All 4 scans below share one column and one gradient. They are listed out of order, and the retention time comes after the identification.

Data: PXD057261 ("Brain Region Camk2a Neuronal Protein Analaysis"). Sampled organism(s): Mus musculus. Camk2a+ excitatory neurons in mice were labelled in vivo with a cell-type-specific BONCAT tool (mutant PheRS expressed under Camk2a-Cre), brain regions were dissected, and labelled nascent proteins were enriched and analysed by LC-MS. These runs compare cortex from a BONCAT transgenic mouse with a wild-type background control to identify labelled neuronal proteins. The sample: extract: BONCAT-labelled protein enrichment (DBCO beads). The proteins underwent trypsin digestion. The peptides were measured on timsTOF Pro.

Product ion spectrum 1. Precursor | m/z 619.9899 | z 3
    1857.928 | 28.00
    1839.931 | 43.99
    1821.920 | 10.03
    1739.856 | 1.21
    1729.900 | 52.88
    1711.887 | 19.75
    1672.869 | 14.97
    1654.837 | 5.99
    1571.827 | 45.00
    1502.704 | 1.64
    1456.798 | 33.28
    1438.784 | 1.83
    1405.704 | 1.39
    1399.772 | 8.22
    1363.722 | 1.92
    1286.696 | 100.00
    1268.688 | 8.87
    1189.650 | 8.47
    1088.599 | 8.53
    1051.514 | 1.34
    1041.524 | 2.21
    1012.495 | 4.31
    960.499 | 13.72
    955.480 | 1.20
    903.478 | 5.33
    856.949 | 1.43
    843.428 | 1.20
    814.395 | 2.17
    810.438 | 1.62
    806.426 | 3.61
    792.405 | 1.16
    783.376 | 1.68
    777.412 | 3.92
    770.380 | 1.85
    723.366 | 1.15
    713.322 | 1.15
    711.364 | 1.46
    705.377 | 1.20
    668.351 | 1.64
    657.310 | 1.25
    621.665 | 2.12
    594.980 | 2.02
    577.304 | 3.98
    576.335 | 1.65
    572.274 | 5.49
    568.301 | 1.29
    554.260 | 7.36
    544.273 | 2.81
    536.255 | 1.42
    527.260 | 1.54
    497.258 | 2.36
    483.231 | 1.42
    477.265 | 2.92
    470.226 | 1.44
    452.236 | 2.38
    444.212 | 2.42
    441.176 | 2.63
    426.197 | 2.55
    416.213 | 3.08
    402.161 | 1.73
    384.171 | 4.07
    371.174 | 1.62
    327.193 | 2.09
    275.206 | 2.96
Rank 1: GAGTN[Deamidated]GLPTKGPTEVSDKK (very likely)
Interpreted peaks:
275.21 y2
477.27 y4
576.34 y5
705.38 y6
806.43 y7
903.48 y8
452.24 y8++
960.50 y9
1088.60 y10
1189.65 y11
1286.70 y12
1399.77 y13
1456.80 y14
1571.83 y15
1672.87 y16
1729.90 y17
402.16 b5
572.27 b7
770.38 b9
955.48 b11
577.30 b13++
1268.69 y12-H2O
1438.78 y14-H2O
777.41 y15-H2O++
1654.84 y16-H2O
1711.89 y17-H2O
856.95 y17-NH3++
441.18 b6-H2O
554.26 b7-H2O
568.30 b13-H2O++
783.38 b17-H2O++
544.27 a7
Retention time: 9.0 min

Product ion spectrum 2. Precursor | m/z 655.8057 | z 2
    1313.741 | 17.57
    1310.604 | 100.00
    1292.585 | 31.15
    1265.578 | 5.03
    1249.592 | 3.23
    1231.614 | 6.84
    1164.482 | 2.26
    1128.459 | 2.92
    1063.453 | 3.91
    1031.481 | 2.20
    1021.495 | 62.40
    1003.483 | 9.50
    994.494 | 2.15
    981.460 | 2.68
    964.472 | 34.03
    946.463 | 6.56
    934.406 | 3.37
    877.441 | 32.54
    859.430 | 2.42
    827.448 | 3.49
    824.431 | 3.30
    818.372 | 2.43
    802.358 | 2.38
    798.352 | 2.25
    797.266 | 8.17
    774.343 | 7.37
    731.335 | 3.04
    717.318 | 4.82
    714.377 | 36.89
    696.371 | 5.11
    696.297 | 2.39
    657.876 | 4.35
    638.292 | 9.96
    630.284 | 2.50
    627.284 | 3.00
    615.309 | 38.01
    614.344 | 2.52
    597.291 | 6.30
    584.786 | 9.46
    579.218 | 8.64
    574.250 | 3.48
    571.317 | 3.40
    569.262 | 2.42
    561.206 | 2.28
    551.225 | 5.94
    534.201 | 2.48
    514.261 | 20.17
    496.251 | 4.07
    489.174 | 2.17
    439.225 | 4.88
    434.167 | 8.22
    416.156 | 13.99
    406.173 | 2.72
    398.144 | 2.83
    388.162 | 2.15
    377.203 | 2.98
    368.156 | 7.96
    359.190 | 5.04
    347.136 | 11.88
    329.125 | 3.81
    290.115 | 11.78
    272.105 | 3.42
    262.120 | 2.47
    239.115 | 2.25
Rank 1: [Formyl]-NFGSYVTHETK (very likely)
Interpreted peaks:
377.20 y3
514.26 y4
615.31 y5
714.38 y6
877.44 y7
439.23 y7++
964.47 y8
1021.50 y9
584.79 y10++
290.12 b2
347.14 b3
434.17 b4
696.30 b6
934.41 b8
1063.45 b9
359.19 y3-H2O
496.25 y4-H2O
696.37 y6-H2O
859.43 y7-H2O
946.46 y8-H2O
1003.48 y9-H2O
272.11 b2-H2O
329.13 b3-H2O
416.16 b4-H2O
579.22 b5-H2O
262.12 a2
406.17 a4
1310.60 prec
239.12 internal TH
368.16 internal THE
Retention time: 14.7 min

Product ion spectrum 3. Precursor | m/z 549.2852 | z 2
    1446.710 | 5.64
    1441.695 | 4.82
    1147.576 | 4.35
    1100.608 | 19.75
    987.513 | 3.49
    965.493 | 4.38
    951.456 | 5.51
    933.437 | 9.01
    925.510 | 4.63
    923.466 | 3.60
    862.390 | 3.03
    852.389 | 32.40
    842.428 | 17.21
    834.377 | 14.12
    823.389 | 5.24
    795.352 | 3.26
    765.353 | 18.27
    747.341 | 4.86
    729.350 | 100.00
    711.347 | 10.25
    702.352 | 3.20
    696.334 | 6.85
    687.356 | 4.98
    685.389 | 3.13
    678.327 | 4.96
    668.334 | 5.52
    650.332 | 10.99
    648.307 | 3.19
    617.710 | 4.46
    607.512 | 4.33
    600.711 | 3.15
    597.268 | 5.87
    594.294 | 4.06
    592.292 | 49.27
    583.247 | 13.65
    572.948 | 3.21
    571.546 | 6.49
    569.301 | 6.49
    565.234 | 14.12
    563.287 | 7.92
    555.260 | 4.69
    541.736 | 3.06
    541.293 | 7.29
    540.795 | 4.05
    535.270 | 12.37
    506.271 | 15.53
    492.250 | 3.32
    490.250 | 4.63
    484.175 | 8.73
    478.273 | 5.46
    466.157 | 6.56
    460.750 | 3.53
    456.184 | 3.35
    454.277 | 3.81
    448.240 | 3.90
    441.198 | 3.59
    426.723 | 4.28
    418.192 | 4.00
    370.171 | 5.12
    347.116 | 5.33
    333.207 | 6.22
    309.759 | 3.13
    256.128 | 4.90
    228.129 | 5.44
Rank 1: [Formyl]-NIIHGSDSVK (very likely)
Interpreted peaks:
333.21 y3
448.24 y4
535.27 y5
592.29 y6
729.35 y7
842.43 y8
478.27 y9++
256.13 b2
506.27 b4
563.29 b5
650.33 b6
765.35 b7
852.39 b8
951.46 b9
711.35 y7-H2O
747.34 b7-H2O
834.38 b8-H2O
933.44 b9-H2O
347.12 internal GSDS
Retention time: 11.0 min

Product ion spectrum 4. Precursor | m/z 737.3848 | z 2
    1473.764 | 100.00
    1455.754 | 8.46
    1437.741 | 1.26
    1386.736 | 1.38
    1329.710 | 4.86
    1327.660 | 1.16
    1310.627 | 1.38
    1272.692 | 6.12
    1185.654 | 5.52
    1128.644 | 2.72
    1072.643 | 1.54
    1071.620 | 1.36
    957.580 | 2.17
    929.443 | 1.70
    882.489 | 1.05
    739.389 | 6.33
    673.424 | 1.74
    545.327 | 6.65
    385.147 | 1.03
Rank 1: SGGSGGGGGGGLKPSITK (near certain)
Interpreted peaks:
545.33 y5
673.42 y6
957.58 y10
1071.62 y12
1128.64 y13
1185.65 y14
1272.69 y15
1329.71 y16
1386.74 y17
929.44 b13
1327.66 b17
385.15 b6-H2O
1310.63 b17-NH3
1473.76 prec
Retention time: 10.2 min